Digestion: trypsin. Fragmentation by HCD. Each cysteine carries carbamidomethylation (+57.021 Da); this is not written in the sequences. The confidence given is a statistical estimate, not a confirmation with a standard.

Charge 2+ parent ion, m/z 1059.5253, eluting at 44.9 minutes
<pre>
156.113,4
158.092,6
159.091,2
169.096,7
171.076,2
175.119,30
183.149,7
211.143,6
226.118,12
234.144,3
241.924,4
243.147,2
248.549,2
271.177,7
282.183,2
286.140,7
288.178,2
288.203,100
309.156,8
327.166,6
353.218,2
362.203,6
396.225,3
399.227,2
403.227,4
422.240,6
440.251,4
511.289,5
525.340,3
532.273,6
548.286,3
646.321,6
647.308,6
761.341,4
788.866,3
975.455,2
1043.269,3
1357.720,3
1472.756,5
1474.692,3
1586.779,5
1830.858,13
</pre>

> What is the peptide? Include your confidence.
LPAGTIAYLAN[+0.9840]RDDNEDLR 85%

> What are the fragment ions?
y2 = 288.203, y1 = 175.119, b17 = 1830.858, PAG internal = 226.118, PA internal = 169.096, a2 = 183.149, y2-NH3 = 271.177, y1-NH3 = 158.092, b5-H2O = 422.240, PAGT internal = 327.166, y5 = 646.321, b2 = 211.143, y4 = 532.273, PAGTIA internal = 511.289, b15 = 1586.779, b14 = 1472.756, y6 = 761.341, b5 = 440.251, y3 = 403.227, b13 = 1357.720, b3 = 282.183

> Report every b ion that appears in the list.
b2, b3, b5, b13, b14, b15 and b17.

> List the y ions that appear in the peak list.
y1, y2, y3, y4, y5 and y6.